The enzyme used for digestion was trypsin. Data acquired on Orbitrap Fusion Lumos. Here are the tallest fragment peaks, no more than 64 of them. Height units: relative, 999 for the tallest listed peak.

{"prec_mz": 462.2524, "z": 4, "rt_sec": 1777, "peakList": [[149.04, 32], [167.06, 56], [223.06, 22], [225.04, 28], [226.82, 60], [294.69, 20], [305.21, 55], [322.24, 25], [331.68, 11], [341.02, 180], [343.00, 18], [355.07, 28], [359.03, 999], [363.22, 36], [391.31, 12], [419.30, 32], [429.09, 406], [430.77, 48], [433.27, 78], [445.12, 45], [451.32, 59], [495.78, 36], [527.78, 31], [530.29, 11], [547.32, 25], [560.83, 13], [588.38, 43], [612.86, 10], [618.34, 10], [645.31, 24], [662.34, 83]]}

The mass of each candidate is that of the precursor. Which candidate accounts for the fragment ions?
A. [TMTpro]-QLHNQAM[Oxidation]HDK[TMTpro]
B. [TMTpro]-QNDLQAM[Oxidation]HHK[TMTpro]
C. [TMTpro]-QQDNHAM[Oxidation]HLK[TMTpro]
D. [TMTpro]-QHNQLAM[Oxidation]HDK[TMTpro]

(B)
b and y ions that find a matching peak: 2 for A, 7 for B, 2 for C and 2 for D.

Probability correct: 0.99
Annotated peaks: {"b3": 662.34, "b1": 433.27, "y1": 451.32, "cleaved tag": 305.21, "y2": 588.38, "y3++": 363.22, "y6-NH3++": 527.78, "b2": 547.32, "b3-NH3": 645.31, "y2++": 294.69, "b2-NH3": 530.29}